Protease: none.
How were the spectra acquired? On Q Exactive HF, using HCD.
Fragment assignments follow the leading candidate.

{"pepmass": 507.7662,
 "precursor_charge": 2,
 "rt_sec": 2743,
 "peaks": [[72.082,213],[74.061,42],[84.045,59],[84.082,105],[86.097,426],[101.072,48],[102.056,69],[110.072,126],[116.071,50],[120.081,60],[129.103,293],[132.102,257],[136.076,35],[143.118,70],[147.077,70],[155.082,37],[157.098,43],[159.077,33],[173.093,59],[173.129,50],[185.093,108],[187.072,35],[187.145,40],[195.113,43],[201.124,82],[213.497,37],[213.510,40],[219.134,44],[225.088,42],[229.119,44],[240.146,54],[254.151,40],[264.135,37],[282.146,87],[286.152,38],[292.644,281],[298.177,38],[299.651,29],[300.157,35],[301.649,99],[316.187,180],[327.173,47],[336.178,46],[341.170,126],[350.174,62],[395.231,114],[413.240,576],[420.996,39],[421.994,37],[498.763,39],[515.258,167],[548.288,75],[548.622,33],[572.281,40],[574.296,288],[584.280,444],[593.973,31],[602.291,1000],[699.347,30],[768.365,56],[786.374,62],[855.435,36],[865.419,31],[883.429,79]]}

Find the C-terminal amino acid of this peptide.
L/I (leucine or isoleucine).

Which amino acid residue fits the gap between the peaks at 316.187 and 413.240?
The gap amounts to 97.053; the matching residue is proline (P) at residue mass 97.053.

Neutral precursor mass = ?
With 1.00728 as the proton mass, (m/z − 1.00728) × 2 = 1013.518 Da.

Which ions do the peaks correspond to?
132.102 y1 +L
219.134 y2 +S
316.187 y3 +P
413.240 y4 +P
286.152 b2 +RE
515.258 b4 +TQ
602.291 b5 +S
301.649 b5 2+
699.347 b6 +P
350.174 b6 2+
883.429 b8 +PS
201.124 y2-H2O
298.177 y3-H2O
395.231 y4-H2O
584.280 b5-H2O
292.644 b5-H2O 2+
341.170 b6-H2O 2+
865.419 b8-H2O
574.296 a5
855.435 a8
498.763 p-H2O 2+
157.098 int(SP-CO)
185.093 int(SP)
195.113 int(PP)
264.135 int(SPP-H2O)
282.146 int(SPP)
74.061 imm. T
84.045 imm. E-H2O
86.097 imm. L/I
101.072 imm. Q
102.056 imm. E

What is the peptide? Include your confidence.
RETQSPPSL
P(correct): 99%

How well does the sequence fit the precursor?
Error in ppm: +3.6 (calculated m/z 507.7644).

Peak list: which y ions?
y1, y2, y3 and y4.